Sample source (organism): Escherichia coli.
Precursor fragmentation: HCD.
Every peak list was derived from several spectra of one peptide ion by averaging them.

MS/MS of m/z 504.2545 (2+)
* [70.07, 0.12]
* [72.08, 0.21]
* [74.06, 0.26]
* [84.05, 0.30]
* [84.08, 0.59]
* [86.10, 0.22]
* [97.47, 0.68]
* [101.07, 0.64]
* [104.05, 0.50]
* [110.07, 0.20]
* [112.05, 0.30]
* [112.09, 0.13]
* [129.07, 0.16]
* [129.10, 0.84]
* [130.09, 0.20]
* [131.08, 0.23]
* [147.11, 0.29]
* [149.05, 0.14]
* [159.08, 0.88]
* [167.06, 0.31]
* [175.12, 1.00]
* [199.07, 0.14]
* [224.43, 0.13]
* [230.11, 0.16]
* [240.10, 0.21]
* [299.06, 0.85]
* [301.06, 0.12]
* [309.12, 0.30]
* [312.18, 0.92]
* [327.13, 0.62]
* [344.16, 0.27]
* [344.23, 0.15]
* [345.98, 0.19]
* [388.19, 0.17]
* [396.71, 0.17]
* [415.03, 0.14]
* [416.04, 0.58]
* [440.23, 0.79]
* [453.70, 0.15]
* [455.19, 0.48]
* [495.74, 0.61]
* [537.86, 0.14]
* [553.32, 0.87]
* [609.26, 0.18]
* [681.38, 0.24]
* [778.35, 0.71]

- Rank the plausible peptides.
  Q[Gln->pyro-Glu]SQQIQHR 0.99

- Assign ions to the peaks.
  a1 at 84.05; Imm-L/I at 86.10; Imm-Q at 101.07; Imm-H at 110.07; Imm-R-NH3 at 112.09; y1 at 175.12; b2 at 199.07; b3-H2O at 309.12; y2 at 312.18; b3 at 327.13; SQQ internal at 344.16; y6-NH3(2+) at 396.71; y3 at 440.23; b4 at 455.19; p-NH3(2+) at 495.74; y4 at 553.32; y5 at 681.38

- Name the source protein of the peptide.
  D-phenylhydantoinase (hyuA, Q46806), residues 398 to 405.

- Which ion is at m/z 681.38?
  m/z 681.38 is assigned as y5, that is, the last 5 residues (QIQHR), charge 1+.

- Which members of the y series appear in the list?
  y1, y2, y3, y4 and y5.

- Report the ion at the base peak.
  m/z 175.12, ion y1, the last residue (R), charge 1+.